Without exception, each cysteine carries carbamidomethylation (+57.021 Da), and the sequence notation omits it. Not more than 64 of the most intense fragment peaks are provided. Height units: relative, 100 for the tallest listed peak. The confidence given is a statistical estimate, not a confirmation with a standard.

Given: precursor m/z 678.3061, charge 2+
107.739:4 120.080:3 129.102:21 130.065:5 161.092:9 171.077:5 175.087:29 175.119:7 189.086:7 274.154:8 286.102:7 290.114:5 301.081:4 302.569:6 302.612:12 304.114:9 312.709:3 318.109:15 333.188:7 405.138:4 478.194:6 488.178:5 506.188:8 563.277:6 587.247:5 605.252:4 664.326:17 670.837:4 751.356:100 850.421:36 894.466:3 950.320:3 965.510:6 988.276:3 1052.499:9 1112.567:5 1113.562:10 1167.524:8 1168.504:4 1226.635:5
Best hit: TSDW(+15.99)VSTTEASR
How sure: fairly high, 90%
Error: -1.8 ppm | Matched intensity: 67% | Bond coverage: 8 of 11 | Protein: Nephrocystin 3-like N-terminal domain-containing protein (ASPBRDRAFT_162737, A0A1L9U5M6) | Measured neutral mass: 1354.598 Da | Residues whose order the peaks leave open: T1-S2, T8-E9, A10-S11
Fragment assignments: [(751.356, "y7"), (850.421, "y8"), (664.326, "y6"), (318.109, "int. DW(+15.99)"), (304.114, "b3"), (1052.499, "y9"), (161.092, "a2"), (506.188, "b4"), (1167.524, "y10"), (175.119, "y1"), (286.102, "b3-H2O"), (333.188, "y3"), (189.086, "b2"), (478.194, "a4"), (563.277, "y5"), (290.114, "int. DW(+15.99)-CO"), (488.178, "b4-H2O"), (171.077, "b2-H2O"), (587.247, "b5-H2O"), (605.252, "b5"), (405.138, "int. SDW(+15.99)")]

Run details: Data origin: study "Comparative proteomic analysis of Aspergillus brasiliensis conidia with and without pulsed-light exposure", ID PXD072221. The sample is from Aspergillus brasiliensis CBS 101740. Recorded for this sample: strain: CBS 101740; material: conidia; treatment: untreated control; dose: 0 J/cm2. Peptides were produced with trypsin as the protease. The data come from Q Exactive HF.